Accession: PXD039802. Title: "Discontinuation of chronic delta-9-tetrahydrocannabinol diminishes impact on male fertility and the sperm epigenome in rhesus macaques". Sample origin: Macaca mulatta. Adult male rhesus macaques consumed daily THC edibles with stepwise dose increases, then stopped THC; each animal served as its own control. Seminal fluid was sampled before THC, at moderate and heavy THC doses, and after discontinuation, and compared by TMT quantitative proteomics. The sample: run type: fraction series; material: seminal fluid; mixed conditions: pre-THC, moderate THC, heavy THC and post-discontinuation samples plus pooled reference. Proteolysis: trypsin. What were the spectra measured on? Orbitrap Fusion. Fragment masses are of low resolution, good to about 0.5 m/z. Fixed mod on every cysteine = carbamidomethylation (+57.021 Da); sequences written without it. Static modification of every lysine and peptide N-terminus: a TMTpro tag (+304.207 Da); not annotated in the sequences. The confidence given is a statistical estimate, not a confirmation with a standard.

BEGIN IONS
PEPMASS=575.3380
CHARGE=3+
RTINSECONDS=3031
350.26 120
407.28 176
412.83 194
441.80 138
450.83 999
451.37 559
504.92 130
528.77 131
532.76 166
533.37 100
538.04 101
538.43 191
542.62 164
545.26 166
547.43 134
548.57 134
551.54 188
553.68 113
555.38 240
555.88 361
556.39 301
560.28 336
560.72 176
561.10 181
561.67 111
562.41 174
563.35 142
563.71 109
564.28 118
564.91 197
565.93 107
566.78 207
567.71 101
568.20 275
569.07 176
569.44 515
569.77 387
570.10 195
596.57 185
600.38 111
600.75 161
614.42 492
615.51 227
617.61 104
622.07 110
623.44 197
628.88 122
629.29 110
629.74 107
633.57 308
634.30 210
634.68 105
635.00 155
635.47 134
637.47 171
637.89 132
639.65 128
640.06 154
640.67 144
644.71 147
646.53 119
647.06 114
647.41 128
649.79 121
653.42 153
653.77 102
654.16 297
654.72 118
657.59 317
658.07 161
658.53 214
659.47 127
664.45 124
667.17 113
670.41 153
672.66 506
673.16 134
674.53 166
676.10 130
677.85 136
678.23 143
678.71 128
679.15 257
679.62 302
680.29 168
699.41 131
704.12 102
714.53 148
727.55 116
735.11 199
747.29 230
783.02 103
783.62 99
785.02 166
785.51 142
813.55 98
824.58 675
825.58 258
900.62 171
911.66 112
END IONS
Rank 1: VTGHNSPLYK, 0.99
Modified residues: only the fixed ones | Elemental formula: C66[13C]14H128N16[15N]4O21 | Theoretical neutral mass: 1722.9914 Da | Error: +0.4 ppm | Share of listed intensity explained: 26% | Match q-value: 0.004 | Residues the ladder does not order: V1-G3
Fragment ions:
451.37  y1
614.42  y2
727.55  y3
824.58  y4
911.66  y5
562.41  b3
699.41  b4
813.55  b5
900.62  b6
450.83  b6^2
555.88  b8^2
637.47  b9^2
569.44  precursor-H2O^3
615.51  y2 isotope
825.58  y4 isotope